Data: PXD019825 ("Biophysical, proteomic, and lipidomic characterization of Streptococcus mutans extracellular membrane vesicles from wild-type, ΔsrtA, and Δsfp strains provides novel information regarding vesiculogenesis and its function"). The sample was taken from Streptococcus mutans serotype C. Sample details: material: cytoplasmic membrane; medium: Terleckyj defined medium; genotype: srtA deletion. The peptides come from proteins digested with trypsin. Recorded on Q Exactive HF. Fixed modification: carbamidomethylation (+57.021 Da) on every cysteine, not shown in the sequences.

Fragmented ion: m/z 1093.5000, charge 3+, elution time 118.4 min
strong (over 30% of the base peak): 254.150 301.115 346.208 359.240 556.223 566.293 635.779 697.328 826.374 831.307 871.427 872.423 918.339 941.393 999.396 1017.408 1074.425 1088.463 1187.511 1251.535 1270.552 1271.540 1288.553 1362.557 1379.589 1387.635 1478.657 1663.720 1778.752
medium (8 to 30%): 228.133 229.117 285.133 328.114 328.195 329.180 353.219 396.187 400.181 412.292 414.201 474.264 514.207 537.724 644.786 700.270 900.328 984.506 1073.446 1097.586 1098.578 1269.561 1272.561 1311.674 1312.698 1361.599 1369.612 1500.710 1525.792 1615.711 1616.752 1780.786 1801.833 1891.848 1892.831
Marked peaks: 1251.535 is y10, 1088.463 is y9, 1017.408 is b9, 566.293 is y5, 1074.425 is b10, 1362.557 is y11-NH3, 1270.552 is b12-H2O, 1379.589 is y11, 918.339 is b8, 1478.657 is y12, 941.393 is y8, 1387.635 is b13, 831.307 is b7, 1187.511 is b11, 1271.540 is b12-NH3, 697.328 is y6, 826.374 is y7, 1288.553 is b12, 635.779 is b12-H2O++, 1663.720 is y14, 1778.752 is y15, 999.396 is b9-H2O, 346.208 is y3, 301.115 is internal DGQ, 700.270 is b6, 1369.612 is b13-H2O, 1500.710 is b14, 514.207 is b4, 900.328 is b8-H2O, 1615.711 is b15, 1891.848 is y16, 285.133 is b2, 328.195 is y3-H2O, 644.786 is b12++, 229.117 is internal ID, 1361.599 is y11-H2O, 329.180 is y3-NH3, 537.724 is b10++, 228.133 is internal QV, 400.181 is internal DGQV
Proposed peptide: HFNN[Deamidated]GEMSVGLTVIDGQVQYFDEMGYQAK (0.85); HFN[Deamidated]NGEMSVGLTVIDGQVQYFDEMGYQAK (0.10)
Too few site-determining ions to place the modification firmly.
Monoisotopic mass: 3277.4696 Da | Mass error: +2.6 ppm | Protein match: Glucosyltransferase-I (gtfB, P08987) | Position in protein: 1163-1191 | Residues the ladder does not order: H1-F2, N3-N4, G5-E6, G16-Q17, G25-Y26, Q27-K29